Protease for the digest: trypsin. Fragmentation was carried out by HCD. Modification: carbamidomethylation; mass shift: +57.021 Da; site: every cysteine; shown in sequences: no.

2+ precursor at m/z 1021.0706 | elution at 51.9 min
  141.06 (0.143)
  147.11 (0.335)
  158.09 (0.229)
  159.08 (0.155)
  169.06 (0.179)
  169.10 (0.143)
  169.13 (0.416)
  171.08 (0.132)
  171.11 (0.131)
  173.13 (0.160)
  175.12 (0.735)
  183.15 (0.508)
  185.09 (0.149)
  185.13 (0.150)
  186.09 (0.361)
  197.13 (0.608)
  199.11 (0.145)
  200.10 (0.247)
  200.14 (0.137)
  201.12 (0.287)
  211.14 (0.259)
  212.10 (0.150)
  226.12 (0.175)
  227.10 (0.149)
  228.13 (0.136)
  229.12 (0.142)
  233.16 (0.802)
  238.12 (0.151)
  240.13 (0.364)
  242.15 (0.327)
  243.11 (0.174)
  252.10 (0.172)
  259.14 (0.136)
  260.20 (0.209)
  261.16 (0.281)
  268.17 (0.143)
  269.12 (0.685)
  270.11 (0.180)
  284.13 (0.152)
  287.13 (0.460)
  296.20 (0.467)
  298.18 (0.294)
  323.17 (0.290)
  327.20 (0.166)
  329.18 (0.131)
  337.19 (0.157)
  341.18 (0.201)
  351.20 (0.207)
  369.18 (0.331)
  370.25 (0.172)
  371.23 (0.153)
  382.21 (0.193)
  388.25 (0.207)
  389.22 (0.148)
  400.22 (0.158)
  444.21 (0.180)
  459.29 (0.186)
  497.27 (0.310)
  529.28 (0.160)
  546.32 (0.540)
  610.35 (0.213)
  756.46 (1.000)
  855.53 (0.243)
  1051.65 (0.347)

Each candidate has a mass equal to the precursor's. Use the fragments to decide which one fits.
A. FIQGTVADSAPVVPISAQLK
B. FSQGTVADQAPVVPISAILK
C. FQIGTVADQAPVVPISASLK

Answer: A

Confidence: high
Identified fragments: 147.11 = y1; 260.20 = y2; 388.25 = y3; 459.29 = y4; 546.32 = y5; 756.46 = y7; 855.53 = y8; 1051.65 = y10; 261.16 = b2; 389.22 = b3; 370.25 = y3-H2O; 371.23 = y3-NH3; 529.28 = b5-H2O; 233.16 = a2; 268.17 = int APV; 269.12 = int QGT-H2O; 287.13 = int QGT; 296.20 = int PVV; 298.18 = int PIS; 329.18 = int GTVA; 400.22 = int IQGT; 497.27 = int PISAQ; 610.35 = int PISAQL